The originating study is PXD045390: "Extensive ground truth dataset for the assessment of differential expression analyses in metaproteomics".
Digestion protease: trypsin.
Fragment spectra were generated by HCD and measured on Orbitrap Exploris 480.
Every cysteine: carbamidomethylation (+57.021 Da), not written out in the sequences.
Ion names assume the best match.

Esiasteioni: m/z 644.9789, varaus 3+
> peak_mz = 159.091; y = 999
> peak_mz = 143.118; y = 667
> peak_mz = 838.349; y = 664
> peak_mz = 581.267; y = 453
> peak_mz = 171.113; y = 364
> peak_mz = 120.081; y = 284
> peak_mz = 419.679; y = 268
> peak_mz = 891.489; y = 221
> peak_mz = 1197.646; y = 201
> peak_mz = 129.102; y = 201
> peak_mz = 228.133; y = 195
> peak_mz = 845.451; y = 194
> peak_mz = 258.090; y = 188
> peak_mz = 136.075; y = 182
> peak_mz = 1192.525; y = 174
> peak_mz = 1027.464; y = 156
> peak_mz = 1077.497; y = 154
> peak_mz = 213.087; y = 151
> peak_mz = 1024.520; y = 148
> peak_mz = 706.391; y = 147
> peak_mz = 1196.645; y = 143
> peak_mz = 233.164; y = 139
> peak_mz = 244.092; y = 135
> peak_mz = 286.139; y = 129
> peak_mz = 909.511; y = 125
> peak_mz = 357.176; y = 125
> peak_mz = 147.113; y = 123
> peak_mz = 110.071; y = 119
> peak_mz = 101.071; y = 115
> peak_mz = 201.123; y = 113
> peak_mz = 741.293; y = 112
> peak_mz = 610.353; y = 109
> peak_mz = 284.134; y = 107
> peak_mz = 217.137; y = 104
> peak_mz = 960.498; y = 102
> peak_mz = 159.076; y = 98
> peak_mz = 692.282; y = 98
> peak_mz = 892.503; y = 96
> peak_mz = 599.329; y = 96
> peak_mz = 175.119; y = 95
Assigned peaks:
immonium W	159.091
y7+	838.349
y5+	581.267
y7++	419.679
b10-H2O+	891.489
b10+	909.511
internal-SAPT	357.176
immonium H	110.071
immonium Q	101.071
y6+	741.293
b7+	610.353
y2+	284.134
internal-PCPAEH	692.282
Proposed peptide: LPAGLSAPTTWPCPAEHQ (90%)
Molecular formula: C86H129N23O26S; Calculated monoisotopic mass: 1931.9200 Da; Precursor error: -2.6 ppm; Explained intensity: 42%; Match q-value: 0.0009; Species: Rhizobium johnstonii; Stretches of unproven order: L1-A7, P8-T10, P14-E16, H17-Q18